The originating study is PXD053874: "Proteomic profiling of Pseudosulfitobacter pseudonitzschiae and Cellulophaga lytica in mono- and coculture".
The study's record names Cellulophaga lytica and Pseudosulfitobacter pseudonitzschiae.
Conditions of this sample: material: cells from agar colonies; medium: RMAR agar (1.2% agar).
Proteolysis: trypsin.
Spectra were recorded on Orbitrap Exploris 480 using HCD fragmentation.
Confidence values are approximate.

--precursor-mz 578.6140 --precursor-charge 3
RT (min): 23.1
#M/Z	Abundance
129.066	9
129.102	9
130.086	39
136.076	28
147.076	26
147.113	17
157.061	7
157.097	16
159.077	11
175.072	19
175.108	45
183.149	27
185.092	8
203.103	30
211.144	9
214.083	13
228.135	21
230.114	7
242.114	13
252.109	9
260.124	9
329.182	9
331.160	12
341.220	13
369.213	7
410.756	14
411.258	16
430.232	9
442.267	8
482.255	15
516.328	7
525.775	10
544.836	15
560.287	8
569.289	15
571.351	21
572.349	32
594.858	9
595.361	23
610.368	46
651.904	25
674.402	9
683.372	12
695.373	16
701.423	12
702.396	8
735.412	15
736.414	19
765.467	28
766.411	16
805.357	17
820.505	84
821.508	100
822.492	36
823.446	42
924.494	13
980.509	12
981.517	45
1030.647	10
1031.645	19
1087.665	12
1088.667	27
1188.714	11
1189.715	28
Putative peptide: NHPLNDNYANTFSVK - 90%
Modifications: none | Molecular formula: C76H112N22O25 | Mass error: +1.9 ppm | Matched intensity: 12% | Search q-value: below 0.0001 | Source protein: 3-keto-alpha-glucoside-1,2-lyase/3-keto-2-hydroxy-glucal hydratase domain-containing protein (Celly_1915, F0RD37) | Measured neutral mass: 1732.820 Da | Stretches of unproven order: N1-H2, P3-N7, N10-V14
Marked peaks: 129.10 [y(1)-H2O]; 130.09 [y(1)-NH3]; 136.08 [Y immonium]; 147.11 [y(1)]; 252.11 [b(2)]; 695.37 [y(6)]; 766.41 [y(7)]; 805.36 [b(7)]
Looks chimeric with: TTGAVITGPIPLPTHKK/3 at m/z 577.68, with 203.10 [b(2)]; 260.12 [b(3)]; 331.16 [b(4)]; 430.23 [b(5)]; 610.37 [y(5)]; 820.51 [y(7)]; 1030.65 [y(9)]; 1087.67 [y(10)]; 1188.71 [y(11)]